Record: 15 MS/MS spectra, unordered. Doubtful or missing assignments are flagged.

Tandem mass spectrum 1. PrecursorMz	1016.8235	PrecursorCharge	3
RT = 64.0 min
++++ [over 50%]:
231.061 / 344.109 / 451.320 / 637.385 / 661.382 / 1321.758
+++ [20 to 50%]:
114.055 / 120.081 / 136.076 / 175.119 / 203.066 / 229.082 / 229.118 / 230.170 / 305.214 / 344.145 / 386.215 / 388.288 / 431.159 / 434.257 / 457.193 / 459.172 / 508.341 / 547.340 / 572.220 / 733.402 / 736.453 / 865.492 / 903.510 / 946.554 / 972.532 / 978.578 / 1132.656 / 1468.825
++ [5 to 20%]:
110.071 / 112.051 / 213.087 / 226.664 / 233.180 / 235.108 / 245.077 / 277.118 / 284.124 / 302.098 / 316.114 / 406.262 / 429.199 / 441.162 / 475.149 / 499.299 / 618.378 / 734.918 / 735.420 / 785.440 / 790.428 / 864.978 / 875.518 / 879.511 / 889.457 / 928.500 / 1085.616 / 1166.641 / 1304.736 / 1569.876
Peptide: (+42.01)-MDEGVVK(+304.21)ESGNDTIDEEELILPNR
Confidence in the match: low, 50%
Peak annotations:
175.12  y1
305.21  intact tag
386.22  y3
475.15  b4
499.30  y4

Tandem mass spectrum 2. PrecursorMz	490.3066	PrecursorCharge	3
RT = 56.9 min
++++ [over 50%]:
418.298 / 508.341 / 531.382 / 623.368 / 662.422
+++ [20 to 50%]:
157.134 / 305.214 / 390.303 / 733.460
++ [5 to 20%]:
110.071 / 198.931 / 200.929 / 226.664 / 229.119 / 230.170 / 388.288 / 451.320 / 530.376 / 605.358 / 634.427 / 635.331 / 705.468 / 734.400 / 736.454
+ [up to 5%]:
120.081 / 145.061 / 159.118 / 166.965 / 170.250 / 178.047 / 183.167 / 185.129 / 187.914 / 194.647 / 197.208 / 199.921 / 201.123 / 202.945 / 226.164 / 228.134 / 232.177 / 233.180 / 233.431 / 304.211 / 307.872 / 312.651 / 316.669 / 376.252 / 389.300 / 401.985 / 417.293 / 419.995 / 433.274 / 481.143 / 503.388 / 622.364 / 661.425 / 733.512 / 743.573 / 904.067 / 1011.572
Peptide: no reliable match

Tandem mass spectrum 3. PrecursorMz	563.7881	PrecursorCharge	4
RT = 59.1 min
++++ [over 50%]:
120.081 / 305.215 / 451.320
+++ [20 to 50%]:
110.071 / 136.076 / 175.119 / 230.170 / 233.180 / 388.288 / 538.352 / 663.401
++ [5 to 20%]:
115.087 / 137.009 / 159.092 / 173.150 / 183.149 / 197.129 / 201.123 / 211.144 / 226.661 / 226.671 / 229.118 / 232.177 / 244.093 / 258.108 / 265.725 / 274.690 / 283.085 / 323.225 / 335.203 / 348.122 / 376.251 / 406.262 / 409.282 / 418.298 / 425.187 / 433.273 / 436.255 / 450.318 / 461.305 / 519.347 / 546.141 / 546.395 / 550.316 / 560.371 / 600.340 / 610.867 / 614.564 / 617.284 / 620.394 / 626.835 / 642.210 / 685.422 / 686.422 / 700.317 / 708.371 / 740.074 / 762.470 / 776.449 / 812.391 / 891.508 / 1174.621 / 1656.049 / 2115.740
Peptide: no reliable match

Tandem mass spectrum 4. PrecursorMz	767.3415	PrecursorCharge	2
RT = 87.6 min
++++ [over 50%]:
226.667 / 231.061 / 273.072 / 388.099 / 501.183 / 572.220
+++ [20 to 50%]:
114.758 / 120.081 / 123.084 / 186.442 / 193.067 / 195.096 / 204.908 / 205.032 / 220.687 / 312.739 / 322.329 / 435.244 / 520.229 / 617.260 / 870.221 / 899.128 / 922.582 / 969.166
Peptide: none found

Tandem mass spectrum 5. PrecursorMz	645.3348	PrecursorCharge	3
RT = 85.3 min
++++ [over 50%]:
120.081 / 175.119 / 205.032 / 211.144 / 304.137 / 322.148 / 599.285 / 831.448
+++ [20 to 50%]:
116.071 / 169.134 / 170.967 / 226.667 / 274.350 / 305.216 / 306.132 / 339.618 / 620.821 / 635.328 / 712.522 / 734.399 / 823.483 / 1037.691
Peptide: not identified

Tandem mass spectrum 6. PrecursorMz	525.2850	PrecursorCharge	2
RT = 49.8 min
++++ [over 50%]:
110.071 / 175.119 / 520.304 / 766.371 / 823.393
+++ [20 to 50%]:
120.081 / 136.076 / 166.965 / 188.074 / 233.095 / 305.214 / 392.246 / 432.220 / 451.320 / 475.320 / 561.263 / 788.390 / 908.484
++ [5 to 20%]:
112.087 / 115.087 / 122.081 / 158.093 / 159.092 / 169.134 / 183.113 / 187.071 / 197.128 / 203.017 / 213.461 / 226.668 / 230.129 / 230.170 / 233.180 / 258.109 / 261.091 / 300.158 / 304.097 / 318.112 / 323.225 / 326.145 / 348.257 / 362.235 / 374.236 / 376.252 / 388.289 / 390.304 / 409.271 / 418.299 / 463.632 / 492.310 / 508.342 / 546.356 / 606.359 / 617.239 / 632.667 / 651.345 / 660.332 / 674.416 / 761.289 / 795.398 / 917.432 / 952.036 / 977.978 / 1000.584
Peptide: none found

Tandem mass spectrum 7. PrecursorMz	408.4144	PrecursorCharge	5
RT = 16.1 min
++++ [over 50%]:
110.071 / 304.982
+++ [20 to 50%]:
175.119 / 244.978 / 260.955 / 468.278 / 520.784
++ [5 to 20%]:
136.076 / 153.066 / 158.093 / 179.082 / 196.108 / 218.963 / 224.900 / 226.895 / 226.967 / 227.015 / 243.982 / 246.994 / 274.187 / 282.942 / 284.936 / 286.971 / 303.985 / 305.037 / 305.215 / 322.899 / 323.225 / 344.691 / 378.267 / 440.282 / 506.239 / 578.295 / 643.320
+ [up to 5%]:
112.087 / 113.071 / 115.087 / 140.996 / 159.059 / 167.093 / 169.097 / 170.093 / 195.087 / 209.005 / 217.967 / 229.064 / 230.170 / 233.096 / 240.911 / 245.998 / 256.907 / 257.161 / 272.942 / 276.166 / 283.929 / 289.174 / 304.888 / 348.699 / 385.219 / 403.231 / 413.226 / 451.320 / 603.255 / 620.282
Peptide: unassigned

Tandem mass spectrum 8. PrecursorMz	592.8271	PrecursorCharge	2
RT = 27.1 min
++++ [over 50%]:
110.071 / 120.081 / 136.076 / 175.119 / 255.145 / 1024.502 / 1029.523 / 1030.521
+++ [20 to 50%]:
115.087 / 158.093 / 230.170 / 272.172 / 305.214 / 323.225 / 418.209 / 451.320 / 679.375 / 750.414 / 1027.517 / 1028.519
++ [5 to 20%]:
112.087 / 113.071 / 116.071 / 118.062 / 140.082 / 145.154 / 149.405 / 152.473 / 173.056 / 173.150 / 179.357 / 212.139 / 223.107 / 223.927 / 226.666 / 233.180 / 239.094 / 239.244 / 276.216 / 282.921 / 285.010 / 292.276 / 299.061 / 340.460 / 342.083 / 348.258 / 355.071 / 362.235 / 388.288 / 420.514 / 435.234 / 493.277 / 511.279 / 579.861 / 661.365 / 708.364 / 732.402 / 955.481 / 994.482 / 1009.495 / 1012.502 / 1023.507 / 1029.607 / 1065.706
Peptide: (+304.21)-GMVSAYPR
Confidence in the match: fairly high, 90%
Calculated mass: 1183.6344 Da
Cleavages seen: 6 of 7
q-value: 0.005
Protein: DNA replication licensing factor MCM4 (MCM4, P33991)
Peak annotations:
112.09  immonium R-NH3
136.08  immonium Y
158.09  y1-NH3
175.12  y1
255.15  y2-NH3
272.17  y2
305.21  intact tag
362.24  b1
418.21  y3-NH3
435.23  y3
493.28  b2
661.37  b4-H2O
679.38  b4
732.40  b5-H2O
750.41  b5

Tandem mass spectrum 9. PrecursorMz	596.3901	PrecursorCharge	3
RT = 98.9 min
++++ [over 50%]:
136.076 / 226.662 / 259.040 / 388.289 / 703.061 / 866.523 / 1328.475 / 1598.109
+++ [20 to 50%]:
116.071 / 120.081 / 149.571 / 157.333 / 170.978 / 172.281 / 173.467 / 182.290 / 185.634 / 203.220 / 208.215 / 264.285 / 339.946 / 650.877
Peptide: no reliable match

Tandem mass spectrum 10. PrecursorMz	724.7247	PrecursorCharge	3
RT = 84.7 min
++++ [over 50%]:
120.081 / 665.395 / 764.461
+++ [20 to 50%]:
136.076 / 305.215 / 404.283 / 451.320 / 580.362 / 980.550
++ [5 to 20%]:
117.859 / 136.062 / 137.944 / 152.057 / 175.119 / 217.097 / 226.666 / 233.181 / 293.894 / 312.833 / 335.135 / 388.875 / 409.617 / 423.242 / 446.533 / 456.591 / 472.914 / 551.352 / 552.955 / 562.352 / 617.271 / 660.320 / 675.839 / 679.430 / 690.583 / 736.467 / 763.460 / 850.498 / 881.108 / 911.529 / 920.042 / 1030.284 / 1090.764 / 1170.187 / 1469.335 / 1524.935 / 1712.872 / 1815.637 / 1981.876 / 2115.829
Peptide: not identified

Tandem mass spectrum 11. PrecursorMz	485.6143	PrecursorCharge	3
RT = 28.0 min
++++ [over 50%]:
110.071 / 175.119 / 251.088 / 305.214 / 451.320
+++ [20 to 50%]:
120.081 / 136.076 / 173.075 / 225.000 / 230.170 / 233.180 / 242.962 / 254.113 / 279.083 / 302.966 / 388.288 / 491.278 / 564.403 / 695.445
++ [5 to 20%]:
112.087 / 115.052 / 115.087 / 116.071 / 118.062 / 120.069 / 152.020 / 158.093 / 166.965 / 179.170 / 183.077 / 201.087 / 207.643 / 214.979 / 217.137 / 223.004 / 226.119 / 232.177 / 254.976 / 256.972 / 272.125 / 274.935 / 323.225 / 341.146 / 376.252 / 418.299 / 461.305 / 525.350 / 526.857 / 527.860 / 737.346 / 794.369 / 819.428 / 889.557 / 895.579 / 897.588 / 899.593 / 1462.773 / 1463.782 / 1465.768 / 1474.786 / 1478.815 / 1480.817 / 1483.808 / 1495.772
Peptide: no confident match

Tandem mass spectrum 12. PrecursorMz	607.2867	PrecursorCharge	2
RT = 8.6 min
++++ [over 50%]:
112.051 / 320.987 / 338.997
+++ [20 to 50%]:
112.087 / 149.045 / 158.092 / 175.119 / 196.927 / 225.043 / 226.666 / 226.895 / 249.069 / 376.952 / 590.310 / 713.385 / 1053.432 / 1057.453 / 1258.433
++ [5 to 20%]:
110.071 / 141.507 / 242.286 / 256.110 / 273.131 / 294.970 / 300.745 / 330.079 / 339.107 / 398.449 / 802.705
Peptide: no reliable match

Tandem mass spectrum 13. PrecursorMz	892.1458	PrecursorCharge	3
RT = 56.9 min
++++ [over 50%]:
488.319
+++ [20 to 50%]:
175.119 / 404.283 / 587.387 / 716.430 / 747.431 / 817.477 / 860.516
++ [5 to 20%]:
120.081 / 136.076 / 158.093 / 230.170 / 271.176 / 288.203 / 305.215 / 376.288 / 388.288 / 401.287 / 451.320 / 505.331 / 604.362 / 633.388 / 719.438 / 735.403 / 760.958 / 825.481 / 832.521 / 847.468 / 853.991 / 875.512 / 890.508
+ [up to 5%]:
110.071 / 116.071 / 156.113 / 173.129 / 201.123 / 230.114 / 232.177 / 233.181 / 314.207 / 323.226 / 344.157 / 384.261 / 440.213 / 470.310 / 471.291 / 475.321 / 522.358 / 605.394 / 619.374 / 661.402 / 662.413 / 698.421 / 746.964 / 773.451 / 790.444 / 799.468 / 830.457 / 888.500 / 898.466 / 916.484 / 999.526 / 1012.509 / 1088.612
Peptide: not identified

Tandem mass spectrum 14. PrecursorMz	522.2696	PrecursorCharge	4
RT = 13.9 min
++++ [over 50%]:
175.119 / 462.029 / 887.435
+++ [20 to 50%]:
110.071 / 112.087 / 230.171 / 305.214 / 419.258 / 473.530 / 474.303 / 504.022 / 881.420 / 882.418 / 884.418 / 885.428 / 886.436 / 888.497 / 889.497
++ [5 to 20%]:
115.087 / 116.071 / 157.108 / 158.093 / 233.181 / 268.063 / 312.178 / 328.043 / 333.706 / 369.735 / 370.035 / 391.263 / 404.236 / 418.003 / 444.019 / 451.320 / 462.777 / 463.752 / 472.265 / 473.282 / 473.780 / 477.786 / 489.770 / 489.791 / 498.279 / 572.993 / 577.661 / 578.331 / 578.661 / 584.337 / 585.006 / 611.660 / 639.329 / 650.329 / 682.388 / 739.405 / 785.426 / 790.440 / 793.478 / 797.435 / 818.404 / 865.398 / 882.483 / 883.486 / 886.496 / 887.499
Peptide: unknown

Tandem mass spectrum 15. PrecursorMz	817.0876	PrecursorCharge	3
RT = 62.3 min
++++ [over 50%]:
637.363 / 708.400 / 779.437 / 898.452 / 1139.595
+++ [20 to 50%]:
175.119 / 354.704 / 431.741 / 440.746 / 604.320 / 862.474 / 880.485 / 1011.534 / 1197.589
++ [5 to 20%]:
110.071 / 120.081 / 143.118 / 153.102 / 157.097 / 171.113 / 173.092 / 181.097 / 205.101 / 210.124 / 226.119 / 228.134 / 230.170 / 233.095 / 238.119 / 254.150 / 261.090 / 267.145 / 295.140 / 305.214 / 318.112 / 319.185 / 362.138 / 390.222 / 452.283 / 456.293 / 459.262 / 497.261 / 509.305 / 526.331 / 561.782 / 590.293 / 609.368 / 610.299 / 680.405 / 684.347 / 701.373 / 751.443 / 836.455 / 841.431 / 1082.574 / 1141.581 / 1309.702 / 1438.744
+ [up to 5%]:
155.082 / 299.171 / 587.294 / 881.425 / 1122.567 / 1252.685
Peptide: unidentified

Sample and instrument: Sample organism: Homo sapiens. The sample: strain: LNCaP; material: nuclear lysate. The enzyme used for digestion was trypsin. How were the spectra acquired? On Orbitrap Exploris 480, using HCD.